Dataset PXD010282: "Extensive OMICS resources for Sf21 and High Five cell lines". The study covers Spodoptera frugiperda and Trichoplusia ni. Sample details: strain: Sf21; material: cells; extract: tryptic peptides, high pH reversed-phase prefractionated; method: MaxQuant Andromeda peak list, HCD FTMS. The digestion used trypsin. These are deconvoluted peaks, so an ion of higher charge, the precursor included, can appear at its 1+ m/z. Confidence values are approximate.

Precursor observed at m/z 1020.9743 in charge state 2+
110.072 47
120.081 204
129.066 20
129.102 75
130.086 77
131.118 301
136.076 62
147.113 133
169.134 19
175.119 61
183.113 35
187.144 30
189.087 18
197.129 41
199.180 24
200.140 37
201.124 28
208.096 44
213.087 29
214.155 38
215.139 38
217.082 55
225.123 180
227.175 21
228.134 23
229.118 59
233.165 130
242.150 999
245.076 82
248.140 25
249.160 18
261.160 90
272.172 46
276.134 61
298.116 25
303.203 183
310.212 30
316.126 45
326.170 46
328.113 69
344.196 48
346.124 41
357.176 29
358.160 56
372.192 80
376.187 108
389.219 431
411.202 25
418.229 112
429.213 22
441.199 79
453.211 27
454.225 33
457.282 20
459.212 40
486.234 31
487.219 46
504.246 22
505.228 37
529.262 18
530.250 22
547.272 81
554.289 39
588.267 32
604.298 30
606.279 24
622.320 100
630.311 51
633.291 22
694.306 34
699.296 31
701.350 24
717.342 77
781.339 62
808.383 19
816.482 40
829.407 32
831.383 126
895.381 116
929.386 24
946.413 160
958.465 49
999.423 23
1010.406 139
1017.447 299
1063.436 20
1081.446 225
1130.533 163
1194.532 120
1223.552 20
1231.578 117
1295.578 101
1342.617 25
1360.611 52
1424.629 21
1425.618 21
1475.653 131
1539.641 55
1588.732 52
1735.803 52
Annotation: 147.113: y1 | 303.203: y3 | 418.229: y4 | 547.272: y5 | 694.306: y6 | 781.339: y7 | 895.381: y8 | 1010.406: y9 | 1081.446: y10 | 1194.532: y11 | 1295.578: y12 | 1424.629: y13 | 1539.641: y14 | 242.150: b2 | 389.219: b3 | 129.102: y1-H2O | 130.086: y1-NH3 | 529.262: y5-H2O | 530.250: y5-NH3 | 630.311: y6-CH4SO | 717.342: y7-CH4SO | 831.383: y8-CH4SO | 946.413: y9-CH4SO | 1017.447: y10-CH4SO | 1063.436: y10-H2O | 1130.533: y11-CH4SO | 1231.578: y12-CH4SO | 1475.653: y14-CH4SO | 1588.732: y15-CH4SO | 1735.803: y16-CH4SO | 225.123: b2-NH3 | 372.192: b3-NH3 | 829.407: b7-H2O | 214.155: a2 | 187.144: int. TL-CO | 197.129: int. TL-H2O | 201.124: int. LD-CO | 215.139: int. TL | 217.082: int. DE-CO | 229.118: int. LD | 233.165: int. FL-CO | 245.076: int. DE | 248.140: int. QF-CO | 261.160: int. FL | 276.134: int. QF | 328.113: int. DET-H2O | 346.124: int. DET | 358.160: int. LDE | 376.187: int. FLD | 504.246: int. QFLD | 505.228: int. FLDE | 120.081: Imm-F
Proposed sequence: LQFLDETLADNSM(ox)EDGVK
Confidence: 99%
Formula: C86H137N21O34S
Calculated mass: 2039.9358 Da
Error: -0.8 ppm
Cleavages seen: 15 of 17